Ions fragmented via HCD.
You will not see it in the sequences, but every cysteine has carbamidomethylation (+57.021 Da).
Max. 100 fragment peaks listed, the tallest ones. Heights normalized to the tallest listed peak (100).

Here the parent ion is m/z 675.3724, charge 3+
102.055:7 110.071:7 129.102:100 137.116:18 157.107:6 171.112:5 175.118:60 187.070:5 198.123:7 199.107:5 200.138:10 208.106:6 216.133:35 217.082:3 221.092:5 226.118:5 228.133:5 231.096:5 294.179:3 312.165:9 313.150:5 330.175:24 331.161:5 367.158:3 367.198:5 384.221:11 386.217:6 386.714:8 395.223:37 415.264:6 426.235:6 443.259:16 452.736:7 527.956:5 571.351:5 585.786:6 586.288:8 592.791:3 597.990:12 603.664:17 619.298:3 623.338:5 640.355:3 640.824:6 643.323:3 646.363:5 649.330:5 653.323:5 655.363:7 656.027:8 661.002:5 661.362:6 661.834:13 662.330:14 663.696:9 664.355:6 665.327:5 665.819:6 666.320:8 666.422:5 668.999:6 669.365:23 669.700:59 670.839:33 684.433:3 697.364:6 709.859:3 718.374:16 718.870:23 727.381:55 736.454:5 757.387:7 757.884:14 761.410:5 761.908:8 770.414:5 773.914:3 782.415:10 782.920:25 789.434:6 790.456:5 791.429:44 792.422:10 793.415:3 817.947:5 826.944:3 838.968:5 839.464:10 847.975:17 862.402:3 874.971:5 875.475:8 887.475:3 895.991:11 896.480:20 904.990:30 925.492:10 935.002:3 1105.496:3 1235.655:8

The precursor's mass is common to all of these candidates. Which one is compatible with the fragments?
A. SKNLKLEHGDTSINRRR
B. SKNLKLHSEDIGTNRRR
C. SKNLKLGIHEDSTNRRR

SKNLKLGIHEDSTNRRR, choice C. b and y ions matched in the spectrum: 12 for A, 12 for B and 16 for C.

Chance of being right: 0.99
What each peak is: 175.118 is y1 | 789.434 is y6 | 395.223 is y6^2 | 452.736 is y7^2 | 585.786 is y9^2 | 670.839 is y11^2 | 727.381 is y12^2 | 791.429 is y13^2 | 847.975 is y14^2 | 904.990 is y15^2 | 603.664 is y15^3 | 646.363 is y16^3 | 216.133 is b2 | 330.175 is b3 | 443.259 is b4 | 571.351 is b5 | 684.433 is b6 | 925.492 is b16^2 | 157.107 is y1-H2O | 386.217 is y6-H2O^2 | 386.714 is y6-NH3^2 | 661.834 is y11-H2O^2 | 662.330 is y11-NH3^2 | 718.374 is y12-H2O^2 | 718.870 is y12-NH3^2 | 782.415 is y13-H2O^2 | 782.920 is y13-NH3^2 | 838.968 is y14-H2O^2 | 839.464 is y14-NH3^2 | 895.991 is y15-H2O^2 | 896.480 is y15-NH3^2 | 198.123 is b2-H2O | 199.107 is b2-NH3 | 312.165 is b3-H2O | 313.150 is b3-NH3 | 426.235 is b4-NH3 | 666.422 is b6-H2O | 415.264 is a4 | 669.365 is precursor-H2O^3 | 669.700 is precursor-NH3^3 | 171.112 is internal-LG | 200.138 is internal-NL-CO | 228.133 is internal-NL | 102.055 is immonium E | 110.071 is immonium H | 586.288 is y9^2+i